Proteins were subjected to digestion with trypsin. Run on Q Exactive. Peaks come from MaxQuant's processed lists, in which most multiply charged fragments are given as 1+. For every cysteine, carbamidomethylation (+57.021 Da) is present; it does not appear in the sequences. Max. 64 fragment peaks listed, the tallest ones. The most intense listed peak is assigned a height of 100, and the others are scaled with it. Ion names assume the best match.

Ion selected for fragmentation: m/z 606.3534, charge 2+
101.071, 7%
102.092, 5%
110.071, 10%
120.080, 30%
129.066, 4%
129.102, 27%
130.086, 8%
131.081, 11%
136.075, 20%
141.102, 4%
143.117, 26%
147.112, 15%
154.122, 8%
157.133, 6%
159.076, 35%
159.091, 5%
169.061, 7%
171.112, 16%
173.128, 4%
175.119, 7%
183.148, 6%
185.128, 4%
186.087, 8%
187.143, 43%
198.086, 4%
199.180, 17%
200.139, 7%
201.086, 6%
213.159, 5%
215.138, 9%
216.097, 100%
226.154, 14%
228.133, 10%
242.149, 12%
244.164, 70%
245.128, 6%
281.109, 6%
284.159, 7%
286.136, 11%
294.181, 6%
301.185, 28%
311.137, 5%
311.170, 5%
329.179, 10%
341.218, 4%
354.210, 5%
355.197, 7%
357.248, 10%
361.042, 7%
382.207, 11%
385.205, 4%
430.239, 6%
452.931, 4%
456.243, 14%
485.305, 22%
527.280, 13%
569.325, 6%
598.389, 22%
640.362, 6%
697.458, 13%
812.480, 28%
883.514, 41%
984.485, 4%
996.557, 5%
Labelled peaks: y1 at 147.11, y2 at 244.16, y3 at 357.25, y5 at 485.31, y6 at 598.39, y7 at 697.46, y8 at 812.48, y9 at 883.51, b2 at 159.08, b3 at 216.10, b4 at 329.18, y1-18 at 129.10, y1-17 at 130.09, y2-18 at 226.15, b3-18 at 198.09, b4-18 at 311.17, b5-18 at 382.21, a2 at 131.08, a4 at 301.19, int. GA-28 at 101.07, int. GA at 129.07, int. GL-28 at 143.12, int. LA-28 at 157.13, int. GL at 171.11, int. LA at 185.13, int. VI at 213.16, int. GGL at 228.13, int. GLA at 242.15, int. ADV at 286.14, int. VIGA at 341.22, int. DVIG at 385.21
Candidate peptides: {"TGGLADVIGALPK": 0.99}
Mods: none; Elemental formula: C54H94N14O17; Calculated monoisotopic mass: 1210.6921 Da; Error: +0.1 ppm; Bonds covered: 10 of 12; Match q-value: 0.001; Residues whose order the peaks leave open: T1-G2, G9-A10